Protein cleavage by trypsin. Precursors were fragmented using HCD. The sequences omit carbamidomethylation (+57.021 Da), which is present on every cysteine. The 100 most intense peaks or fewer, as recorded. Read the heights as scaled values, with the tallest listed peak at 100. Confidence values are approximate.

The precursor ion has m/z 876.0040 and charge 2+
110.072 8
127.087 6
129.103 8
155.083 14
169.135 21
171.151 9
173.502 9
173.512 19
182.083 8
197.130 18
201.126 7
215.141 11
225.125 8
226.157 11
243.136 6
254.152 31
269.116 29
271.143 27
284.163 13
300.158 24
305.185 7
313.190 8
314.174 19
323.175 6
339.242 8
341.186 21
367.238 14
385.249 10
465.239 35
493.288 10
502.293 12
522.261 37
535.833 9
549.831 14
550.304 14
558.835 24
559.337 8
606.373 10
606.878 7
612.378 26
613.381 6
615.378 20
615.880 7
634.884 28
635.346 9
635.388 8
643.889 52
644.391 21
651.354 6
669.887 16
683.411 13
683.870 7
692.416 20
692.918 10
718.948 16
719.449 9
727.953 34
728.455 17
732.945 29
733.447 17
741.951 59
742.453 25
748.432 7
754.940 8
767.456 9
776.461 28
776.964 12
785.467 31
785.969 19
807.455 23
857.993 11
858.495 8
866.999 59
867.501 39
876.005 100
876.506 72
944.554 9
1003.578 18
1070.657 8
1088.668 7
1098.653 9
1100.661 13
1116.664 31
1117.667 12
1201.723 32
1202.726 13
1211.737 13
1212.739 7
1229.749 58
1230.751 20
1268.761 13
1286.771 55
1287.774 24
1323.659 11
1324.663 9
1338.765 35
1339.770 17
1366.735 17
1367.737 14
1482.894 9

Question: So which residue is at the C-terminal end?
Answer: Tyrosine, symbol Y.

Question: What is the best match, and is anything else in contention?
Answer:
1. ELGIHTRPVLLGPVSY (0.99)

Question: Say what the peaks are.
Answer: y1 (182.083) | y2 (269.116) | y4 (465.239) | y5 (522.261) | y6 (635.346) | y7 (748.432) | y9 (944.554) | y10 (1100.661) | y12 (1338.765) | y12++ (669.887) | y14++ (754.940) | b2 (243.136) | b3 (300.158) | b5 (550.304) | b6 (651.354) | b7 (807.455) | b9 (1003.578) | b9++ (502.293) | b10 (1116.664) | b10++ (558.835) | b11 (1229.749) | b11++ (615.378) | b12 (1286.771) | b12++ (643.889) | b13++ (692.416) | b14 (1482.894) | b14++ (741.951) | b15++ (785.467) | b2-H2O (225.125) | b9-H2O++ (493.288) | b10-H2O (1098.653) | b10-H2O++ (549.831) | b11-H2O (1211.737) | b11-H2O++ (606.373) | b12-H2O (1268.761) | b12-H2O++ (634.884) | b13-H2O++ (683.411) | b14-H2O++ (732.945) | b15-H2O++ (776.461) | a2 (215.141) | a10 (1088.668) | p-H2O++ (866.999) | p++ (876.005) | internal-GP-CO (127.087) | internal-GP (155.083) | internal-PV-CO (169.135) | internal-PV (197.130) | internal-GPV (254.152) | internal-PVS (284.163) | internal-GPVS (341.186) | internal-LGPV (367.238) | imm(H) (110.072) | b10++ M+1 (559.337) | b11-H2O++ M+1 (606.878) | b11++ M+1 (615.880) | b12-H2O++ M+1 (635.388) | b12++ M+1 (644.391) | b13++ M+1 (692.918) | b14-H2O++ M+1 (733.447) | b14++ M+1 (742.453) | b15-H2O++ M+1 (776.964) | b15++ M+1 (785.969) | p-H2O++ M+1 (867.501) | p++ M+1 (876.506) | b10 M+1 (1117.667) | b11-H2O M+1 (1212.739) | b11 M+1 (1230.751) | b12 M+1 (1287.774) | y12 M+1 (1339.770)

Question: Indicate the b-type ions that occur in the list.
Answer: b2, b3, b5, b6, b7, b9, b10, b11, b12, b13, b14 and b15.

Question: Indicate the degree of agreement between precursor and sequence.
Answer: Using the theoretical m/z of 875.9962, one obtains an error of +9.0 ppm.

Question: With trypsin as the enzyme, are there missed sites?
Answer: No.

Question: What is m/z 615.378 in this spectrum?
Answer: m/z 615.378 corresponds to b11++, i.e. the first 11 residues (ELGIHTRPVLL), charge 2+.